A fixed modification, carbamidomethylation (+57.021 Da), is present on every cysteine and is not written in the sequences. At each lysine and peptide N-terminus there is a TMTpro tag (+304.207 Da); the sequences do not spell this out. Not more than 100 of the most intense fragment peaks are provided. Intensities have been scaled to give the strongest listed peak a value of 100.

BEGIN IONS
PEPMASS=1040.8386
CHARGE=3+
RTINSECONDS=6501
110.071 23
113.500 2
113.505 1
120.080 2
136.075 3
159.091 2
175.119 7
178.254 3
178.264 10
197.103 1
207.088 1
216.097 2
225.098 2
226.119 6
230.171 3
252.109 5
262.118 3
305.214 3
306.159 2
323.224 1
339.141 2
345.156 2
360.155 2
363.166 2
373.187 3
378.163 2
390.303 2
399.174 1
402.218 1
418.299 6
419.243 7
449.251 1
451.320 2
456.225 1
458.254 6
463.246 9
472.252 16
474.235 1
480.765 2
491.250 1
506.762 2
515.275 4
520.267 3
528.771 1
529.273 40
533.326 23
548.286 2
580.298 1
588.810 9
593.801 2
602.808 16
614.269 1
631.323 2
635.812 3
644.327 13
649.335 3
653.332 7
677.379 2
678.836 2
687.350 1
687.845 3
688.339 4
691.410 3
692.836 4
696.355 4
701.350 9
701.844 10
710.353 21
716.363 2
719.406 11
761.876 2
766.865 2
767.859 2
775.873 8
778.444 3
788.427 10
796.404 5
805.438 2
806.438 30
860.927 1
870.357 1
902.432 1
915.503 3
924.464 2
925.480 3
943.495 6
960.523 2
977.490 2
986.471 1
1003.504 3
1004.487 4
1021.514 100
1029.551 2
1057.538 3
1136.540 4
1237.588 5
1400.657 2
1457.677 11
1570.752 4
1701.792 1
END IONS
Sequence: LDWSHNFTNMLGYTDPQFTELMR
How sure: secure, 99%
Elemental formula: C134[13C]7H207N33[15N]2O41S2 | Calculated monoisotopic mass: 3119.4806 Da | Mass error: +4.3 ppm | Bonds covered: 22 of 22 | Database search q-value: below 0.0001 | Observed mass: 3119.494 Da | Order not fixed by the main ion series: none
Fragment matches: 110.07 is imm. H | 120.08 is imm. F | 136.08 is imm. Y | 159.09 is imm. W | 175.12 is y1 | 197.10 is internal-SH-CO | 207.09 is internal-SH-H2O | 216.10 is internal-TN | 225.10 is internal-SH | 226.12 is internal-PQ | 252.11 is internal-HN | 262.12 is internal-NF | 305.21 is tag ion | 306.16 is y2 | 339.14 is internal-SHN | 345.16 is internal-NFT-H2O | 360.16 is internal-FTE-H2O | 363.17 is internal-NFT | 373.19 is internal-PQF | 378.16 is internal-FTE | 390.30 is a1 | 402.22 is y3-NH3 | 418.30 is b1 | 419.24 is y3 | 463.25 is b5-H2O 2+ | 472.25 is b5 2+ | 474.24 is internal-PQFT | 491.25 is internal-FTEL | 520.27 is b6-H2O 2+ | 529.27 is b6 2+ | 533.33 is b2 | 548.29 is y4 | 593.80 is b7-H2O 2+ | 602.81 is b7 2+ | 631.32 is y5-H2O | 644.33 is b8-H2O 2+ | 649.34 is y5 | 653.33 is b8 2+ | 691.41 is a3 | 701.35 is b9-H2O 2+ | 701.84 is b9-NH3 2+ | 710.35 is b9 2+ | 716.36 is internal-PQFTEL | 719.41 is b3 | 766.87 is b10-H2O 2+ | 775.87 is b10 2+ | 778.44 is a4 | 788.43 is b4-H2O | 796.40 is y6 | 806.44 is b4 | 860.93 is b12 2+ | 915.50 is a5 | 924.46 is y7 | 925.48 is b5-H2O | 943.50 is b5 | 1003.50 is y8-H2O | 1004.49 is y8-NH3 | 1021.51 is y8 | 1029.55 is a6 | 1057.54 is b6 | 1136.54 is y9 | 1237.59 is y10 | 1400.66 is y11 | 1457.68 is y12 | 1570.75 is y13 | 1701.79 is y14

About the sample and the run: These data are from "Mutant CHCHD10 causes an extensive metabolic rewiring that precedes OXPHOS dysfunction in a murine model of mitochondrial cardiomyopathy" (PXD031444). The sample was obtained from Mus musculus. Recorded for this sample: material: heart. The peptides result from digestion with trypsin. These are HCD spectra acquired on Orbitrap Fusion Lumos.